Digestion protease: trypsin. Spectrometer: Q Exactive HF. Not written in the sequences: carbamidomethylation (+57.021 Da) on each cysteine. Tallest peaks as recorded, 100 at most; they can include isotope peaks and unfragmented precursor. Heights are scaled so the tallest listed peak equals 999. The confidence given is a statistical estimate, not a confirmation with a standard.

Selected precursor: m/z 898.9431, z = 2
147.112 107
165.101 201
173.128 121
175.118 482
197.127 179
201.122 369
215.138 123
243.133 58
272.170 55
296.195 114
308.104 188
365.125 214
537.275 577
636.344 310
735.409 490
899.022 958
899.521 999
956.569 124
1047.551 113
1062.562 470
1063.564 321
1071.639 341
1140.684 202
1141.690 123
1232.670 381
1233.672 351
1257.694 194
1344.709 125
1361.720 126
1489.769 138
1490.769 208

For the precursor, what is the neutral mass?
Taking the proton mass 1.00728 off the m/z and then multiplying by 2 gives 1795.872 Da.

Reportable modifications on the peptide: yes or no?
None.

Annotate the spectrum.
175.118: y1 +R, 537.275: y5, 636.344: y6 +V, 735.409: y7 +V, 1062.562: y10 +NNV, 1232.670: y12 +GI, 1361.720: y13 +E, 1489.769: y15 +GA, 308.104: b2 +FC, 365.125: b3 +G, 1063.564: y10 13C, 1233.672: y12 13C, 1490.769: y15 13C

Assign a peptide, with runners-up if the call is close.
FCGAEGINNVVVGSAFR
Assignment confidence: confident, 99%
Alternative assignments: none

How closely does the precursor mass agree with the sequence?
Using the theoretical m/z of 898.9411, one obtains an error of +2.3 ppm.